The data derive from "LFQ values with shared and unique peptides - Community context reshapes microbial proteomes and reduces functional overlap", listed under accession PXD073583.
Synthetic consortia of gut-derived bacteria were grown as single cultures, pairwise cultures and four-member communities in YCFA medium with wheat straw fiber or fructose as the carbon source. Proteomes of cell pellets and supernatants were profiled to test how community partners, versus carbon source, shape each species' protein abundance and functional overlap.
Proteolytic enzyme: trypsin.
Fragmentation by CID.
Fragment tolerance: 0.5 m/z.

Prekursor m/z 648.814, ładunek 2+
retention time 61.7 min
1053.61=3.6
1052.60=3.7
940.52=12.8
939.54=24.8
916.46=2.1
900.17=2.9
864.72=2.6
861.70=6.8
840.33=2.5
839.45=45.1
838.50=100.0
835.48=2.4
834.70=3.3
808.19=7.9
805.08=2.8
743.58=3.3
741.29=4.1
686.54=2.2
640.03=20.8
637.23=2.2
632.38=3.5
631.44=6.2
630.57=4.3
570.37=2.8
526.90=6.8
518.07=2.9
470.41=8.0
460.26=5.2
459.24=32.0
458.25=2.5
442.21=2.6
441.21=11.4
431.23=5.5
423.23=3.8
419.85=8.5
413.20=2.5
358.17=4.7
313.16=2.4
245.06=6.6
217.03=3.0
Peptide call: N(deam)EITPGNFTFR
Match confidence: good
Other possibilities: none
Calculated mass: 1295.6146 Da
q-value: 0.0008
Assigned peaks: a2 217.03, b2 245.06, b3 358.17, y7^2 419.85, y3 423.23, a4 431.23, b4-H2O 441.21, b4 459.24, b4 isotope 460.26, y8^2 470.41, y9^2 526.90, y4 570.37, parent-H2O^2 640.03, y6 741.29, y7 838.50, y7 isotope 839.45, y8 939.54, y8 isotope 940.52, y9 1052.60